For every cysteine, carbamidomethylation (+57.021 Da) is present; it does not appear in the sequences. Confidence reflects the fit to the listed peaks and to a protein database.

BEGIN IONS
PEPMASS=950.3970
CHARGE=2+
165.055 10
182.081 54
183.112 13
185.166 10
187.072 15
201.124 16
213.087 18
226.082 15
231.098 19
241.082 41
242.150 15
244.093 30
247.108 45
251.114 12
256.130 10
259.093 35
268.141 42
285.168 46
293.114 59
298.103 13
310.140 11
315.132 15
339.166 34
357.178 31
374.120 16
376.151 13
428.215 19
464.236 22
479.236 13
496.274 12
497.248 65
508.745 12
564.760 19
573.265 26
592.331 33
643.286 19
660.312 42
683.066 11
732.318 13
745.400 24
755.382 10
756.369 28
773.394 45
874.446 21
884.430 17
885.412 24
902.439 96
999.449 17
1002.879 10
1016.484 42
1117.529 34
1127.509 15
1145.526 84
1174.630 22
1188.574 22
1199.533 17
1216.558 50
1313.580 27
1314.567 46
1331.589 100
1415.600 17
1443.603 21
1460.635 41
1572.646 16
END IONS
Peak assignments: y1 182.081 | internal AD 187.072 | internal PD 213.087 | internal EN-H2O 226.082 | internal EE-CO 231.098 | internal EE-H2O 241.082 | internal EN 244.093 | internal EE 259.093 | b2-NH3 268.141 | b2 285.168 | y2-H2O 293.114 | internal NEA 315.132 | internal LEN-H2O 339.166 | internal LEN 357.178 | internal DEE 374.120 | internal PDY 376.151 | b4-H2O 479.236 | b4 497.248 | b8(2+) 508.745 | b9(2+) 573.265 | b5-NH3 643.286 | b5 660.312 | internal PDYLEN 732.318 | a6 745.400 | b6-H2O 755.382 | b6-NH3 756.369 | b6 773.394 | a7 874.446 | b7-H2O 884.430 | b7-NH3 885.412 | b7 902.439 | b8-NH3 999.449 | b8 1016.484 | a9 1117.529 | b9-H2O 1127.509 | b9 1145.526 | a10 1188.574 | b10-NH3 1199.533 | b10 1216.558 | b11-H2O 1313.580 | b11-NH3 1314.567 | b11 1331.589 | b12-NH3 1443.603 | b12 1460.635 | b13-NH3 1572.646
Match: QRPDYLENEADEEEY
Probability correct: 99%
Modified residues: none | Formula: C80H114N20O34 | Calculated mass: 1898.7806 Da | Precursor error: -0.6 ppm | Share of listed intensity explained: 82% | Protein match: Pinin/SDK/MemA protein domain-containing protein (pnn-1, Q95ZQ5) | Neutral mass: 1898.779 Da

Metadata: Species of origin: Caenorhabditis elegans. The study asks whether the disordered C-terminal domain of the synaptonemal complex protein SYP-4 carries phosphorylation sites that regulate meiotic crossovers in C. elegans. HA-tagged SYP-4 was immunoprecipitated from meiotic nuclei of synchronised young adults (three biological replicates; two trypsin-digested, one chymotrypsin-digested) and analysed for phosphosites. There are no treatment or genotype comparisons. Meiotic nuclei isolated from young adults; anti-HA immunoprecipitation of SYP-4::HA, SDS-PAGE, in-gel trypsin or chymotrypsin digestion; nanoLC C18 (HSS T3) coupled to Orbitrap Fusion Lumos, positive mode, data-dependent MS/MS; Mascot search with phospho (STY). Experimental condition: strain: syp-4::ha(ie29); gfp::cosa-1(meIs8); genotype: HA-tagged SYP-4, GFP-tagged COSA-1; material: meiotic nuclei from germline; time: young adult (48 hours after L1); medium: peptone-enriched nematode growth medium with E. coli OP50; treatment: bait: anti-HA antibody (SYP-4::HA); extract: anti-HA immunoprecipitation, in-gel digestion. For digestion, chymotrypsin was used.